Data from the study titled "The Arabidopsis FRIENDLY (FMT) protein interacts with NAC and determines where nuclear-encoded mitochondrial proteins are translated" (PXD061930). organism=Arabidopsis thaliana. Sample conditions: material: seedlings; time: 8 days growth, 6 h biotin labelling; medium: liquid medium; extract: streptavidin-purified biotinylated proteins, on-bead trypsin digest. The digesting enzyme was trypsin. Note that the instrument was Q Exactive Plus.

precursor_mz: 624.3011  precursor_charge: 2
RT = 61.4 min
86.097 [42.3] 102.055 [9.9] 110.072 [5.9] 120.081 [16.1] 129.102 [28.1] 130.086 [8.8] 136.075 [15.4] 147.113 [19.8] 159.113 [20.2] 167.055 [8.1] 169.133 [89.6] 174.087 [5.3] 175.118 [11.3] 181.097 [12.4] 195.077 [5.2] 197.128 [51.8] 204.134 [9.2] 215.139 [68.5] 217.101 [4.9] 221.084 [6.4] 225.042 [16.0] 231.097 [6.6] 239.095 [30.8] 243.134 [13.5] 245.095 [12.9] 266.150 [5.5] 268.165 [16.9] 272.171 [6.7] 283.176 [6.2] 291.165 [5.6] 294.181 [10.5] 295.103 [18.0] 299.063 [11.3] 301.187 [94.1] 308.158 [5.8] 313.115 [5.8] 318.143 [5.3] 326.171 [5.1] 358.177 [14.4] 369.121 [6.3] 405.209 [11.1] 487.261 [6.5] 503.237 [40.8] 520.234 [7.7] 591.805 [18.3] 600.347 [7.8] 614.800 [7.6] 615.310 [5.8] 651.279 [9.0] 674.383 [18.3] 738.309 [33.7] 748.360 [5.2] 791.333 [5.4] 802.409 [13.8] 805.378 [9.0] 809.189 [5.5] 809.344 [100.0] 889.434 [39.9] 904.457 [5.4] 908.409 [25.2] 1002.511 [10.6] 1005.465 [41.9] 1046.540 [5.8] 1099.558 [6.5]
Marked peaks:
86.097  Imm-L/I
102.055  a1
129.102  y1-H2O
130.086  y1-NH3
147.113  y1
204.134  y2
215.139  a2
243.134  b2
268.165  int(PVA)
291.165  y3
405.209  y4
503.237  y10^2
520.234  y5
651.279  y6
738.309  y7
791.333  y8-H2O
809.344  y8
908.409  y9
1005.465  y10
Peptide: EIPVASMDNSGK (firm)
Monoisotopic mass: 1246.5864 Da | Matched intensity: 42% | Bonds covered: 10 of 11 | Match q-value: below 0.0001 | Observed mass: 1246.588 Da | Residues whose order the peaks leave open: E1-I2